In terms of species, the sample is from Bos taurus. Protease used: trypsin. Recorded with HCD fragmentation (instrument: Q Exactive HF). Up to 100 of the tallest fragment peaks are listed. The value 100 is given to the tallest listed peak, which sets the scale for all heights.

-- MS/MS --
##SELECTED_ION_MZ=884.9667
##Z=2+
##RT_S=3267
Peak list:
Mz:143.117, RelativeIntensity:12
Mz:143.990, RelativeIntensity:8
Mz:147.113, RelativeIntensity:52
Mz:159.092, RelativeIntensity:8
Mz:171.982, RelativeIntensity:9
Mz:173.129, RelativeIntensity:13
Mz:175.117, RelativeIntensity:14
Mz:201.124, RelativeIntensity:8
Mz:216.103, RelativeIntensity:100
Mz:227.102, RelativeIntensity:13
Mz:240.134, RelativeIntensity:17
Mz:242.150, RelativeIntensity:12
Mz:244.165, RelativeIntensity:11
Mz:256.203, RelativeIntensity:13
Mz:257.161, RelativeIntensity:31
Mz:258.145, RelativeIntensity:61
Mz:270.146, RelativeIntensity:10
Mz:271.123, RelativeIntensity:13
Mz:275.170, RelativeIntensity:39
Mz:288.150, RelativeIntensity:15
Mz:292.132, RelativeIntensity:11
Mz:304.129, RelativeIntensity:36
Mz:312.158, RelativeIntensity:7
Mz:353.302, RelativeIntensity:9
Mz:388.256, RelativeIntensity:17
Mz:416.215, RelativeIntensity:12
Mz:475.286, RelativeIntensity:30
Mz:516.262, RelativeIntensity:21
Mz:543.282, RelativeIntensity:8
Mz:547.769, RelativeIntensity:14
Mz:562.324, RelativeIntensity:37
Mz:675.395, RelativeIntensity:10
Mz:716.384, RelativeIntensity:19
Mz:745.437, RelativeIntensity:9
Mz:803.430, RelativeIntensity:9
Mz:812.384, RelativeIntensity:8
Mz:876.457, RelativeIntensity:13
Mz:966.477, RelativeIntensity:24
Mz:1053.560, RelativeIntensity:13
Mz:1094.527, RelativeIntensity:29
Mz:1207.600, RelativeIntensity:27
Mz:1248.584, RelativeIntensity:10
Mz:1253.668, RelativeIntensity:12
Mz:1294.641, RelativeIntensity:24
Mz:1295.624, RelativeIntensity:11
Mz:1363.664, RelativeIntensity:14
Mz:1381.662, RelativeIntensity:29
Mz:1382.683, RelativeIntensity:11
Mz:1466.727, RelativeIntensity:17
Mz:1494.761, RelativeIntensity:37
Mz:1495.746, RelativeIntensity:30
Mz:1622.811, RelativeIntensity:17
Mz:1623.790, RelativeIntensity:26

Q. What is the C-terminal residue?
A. Residue: lysine (K).

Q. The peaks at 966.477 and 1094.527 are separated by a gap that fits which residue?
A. Observed difference: 128.050. Matching residue: glutamine (Q). Residue mass: 128.059.

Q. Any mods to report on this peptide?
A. No, none.

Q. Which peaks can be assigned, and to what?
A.
mz,ion
147.11,y1 +K
275.17,y2 +Q
388.26,y3 +L
475.29,y4 +S
562.32,y5 +S
675.40,y6 +L
1053.56,y9 +SYQ
1253.67,y11 +SL
288.15,b2 +MR
516.26,b4 +VE
716.38,b6 +SL
966.48,b8 +SY
1094.53,b9 +Q
547.77,b9^2
1207.60,b10 +L
1294.64,b11 +S
1381.66,b12 +S
1494.76,b13 +L
1622.81,b14 +Q
257.16,y2-18
258.15,y2-17
271.12,b2-17
1363.66,b12-18
876.46,p-17^2
173.13,internal-SL-28
201.12,internal-SL
242.15,internal-QL
416.22,internal-QLSS

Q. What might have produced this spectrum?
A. MRVESLSYQLSSLQK [confident]

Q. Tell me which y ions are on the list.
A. y1, y2, y3, y4, y5, y6, y9 and y11.

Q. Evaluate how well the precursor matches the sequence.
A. Against the calculated m/z of 884.9667, the error is 0.0 ppm.

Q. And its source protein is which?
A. Lamin-B2 (LMNB2, F1MJI7), residues 316 to 330.

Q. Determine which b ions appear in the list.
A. b2, b4, b6, b8, b9, b10, b11, b12, b13 and b14.